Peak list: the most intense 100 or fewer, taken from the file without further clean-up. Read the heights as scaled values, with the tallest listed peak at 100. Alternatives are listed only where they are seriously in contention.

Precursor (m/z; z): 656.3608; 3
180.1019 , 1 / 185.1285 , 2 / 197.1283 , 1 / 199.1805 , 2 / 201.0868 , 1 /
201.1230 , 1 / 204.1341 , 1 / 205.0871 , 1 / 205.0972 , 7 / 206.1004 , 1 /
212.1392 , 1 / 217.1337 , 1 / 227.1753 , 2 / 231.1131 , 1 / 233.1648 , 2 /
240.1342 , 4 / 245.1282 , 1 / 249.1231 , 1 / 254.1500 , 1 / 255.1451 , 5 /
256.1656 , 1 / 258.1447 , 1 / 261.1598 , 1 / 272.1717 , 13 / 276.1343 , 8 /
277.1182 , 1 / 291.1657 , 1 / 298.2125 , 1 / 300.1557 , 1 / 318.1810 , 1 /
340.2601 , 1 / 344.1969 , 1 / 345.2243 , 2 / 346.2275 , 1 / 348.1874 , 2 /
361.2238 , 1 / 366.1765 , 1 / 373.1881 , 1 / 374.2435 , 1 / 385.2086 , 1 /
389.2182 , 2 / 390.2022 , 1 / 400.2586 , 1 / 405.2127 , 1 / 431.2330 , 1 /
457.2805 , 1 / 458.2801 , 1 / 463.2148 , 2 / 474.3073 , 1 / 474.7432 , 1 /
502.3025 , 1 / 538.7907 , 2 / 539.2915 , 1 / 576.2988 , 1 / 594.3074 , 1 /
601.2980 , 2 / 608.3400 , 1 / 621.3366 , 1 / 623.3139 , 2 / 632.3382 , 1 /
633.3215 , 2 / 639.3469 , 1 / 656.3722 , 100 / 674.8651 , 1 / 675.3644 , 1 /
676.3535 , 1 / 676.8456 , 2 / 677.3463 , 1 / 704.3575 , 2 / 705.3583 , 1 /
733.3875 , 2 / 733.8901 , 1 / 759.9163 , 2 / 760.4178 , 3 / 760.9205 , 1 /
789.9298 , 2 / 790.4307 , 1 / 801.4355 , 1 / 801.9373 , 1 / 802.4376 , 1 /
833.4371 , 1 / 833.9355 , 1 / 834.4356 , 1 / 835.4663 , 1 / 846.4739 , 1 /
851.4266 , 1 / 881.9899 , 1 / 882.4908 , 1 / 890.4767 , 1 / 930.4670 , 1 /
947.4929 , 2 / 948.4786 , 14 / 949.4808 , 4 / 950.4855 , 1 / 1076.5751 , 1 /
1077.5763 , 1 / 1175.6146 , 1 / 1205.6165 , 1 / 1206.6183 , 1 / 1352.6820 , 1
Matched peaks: y2 204.1341 | y3 291.1657 | y4 348.1874 | y5 463.2148 | y6 576.2988 | y7 633.3215 | y8 704.3575 | y9 851.4266 | y10 948.4786 | y10^2 474.7432 | y11 1076.5751 | y11^2 538.7907 | y12 1205.6165 | y13 1352.6820 | y13^2 676.8456 | y14^2 733.3875 | y15^2 789.9298 | y16^2 846.4739 | y17^2 881.9899 | b2 205.0972 | b3 276.1343 | b4 389.2182 | b5 502.3025 | y10-18 930.4670 | y12-18^2 594.3074 | b15-18^2 801.4355 | b15-17^2 801.9373 | a4 361.2238 | a5 474.3073 | int. AL 185.1285 | int. LL-28 199.1805 | int. PF-28 217.1337 | int. LL 227.1753 | int. LF-28 233.1648 | int. EK-18 240.1342 | int. PF 245.1282 | int. FE-28 249.1231 | int. EK 258.1447 | int. LF 261.1598 | int. FE 277.1182 | int. ALL 298.2125 | int. LLL 340.2601 | int. PFAG 373.1881 | int. LLF 374.2435 | int. LFE 390.2022 | int. FEK 405.2127 | int. PFAGIN[Deamidated] 601.2980 | b2 isotope 206.1004 | y11^2 isotope 539.2915 | y13^2 isotope 677.3463 | y8 isotope 705.3583 | y14^2 isotope 733.8901 | y15^2 isotope 790.4307 | b15-17^2 isotope 802.4376 | y17^2 isotope 882.4908 | y10 isotope 949.4808 | y10 2nd isotope 950.4855 | y11 isotope 1077.5763 | y12 isotope 1206.6183
Interpretation: GFALLLFEKPFAGIN[Deamidated]GSGK
Probability: 0.99
Modified residues: deamidation on N15; Formula: C94H143N21O25; Mass error: +2.1 ppm; Share of listed intensity explained: 39%; Protein: Glutamine synthetase (glnA, Q8KCK4); Location: 310-328; Neutral mass: 1966.061 Da; Residues whose order the peaks leave open: G1-F2, G18-K19

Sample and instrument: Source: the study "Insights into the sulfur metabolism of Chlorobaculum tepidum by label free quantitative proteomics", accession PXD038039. Origin (species): Chlorobaculum tepidum TLS. The digestion used trypsin. The spectra were recorded with HCD fragmentation.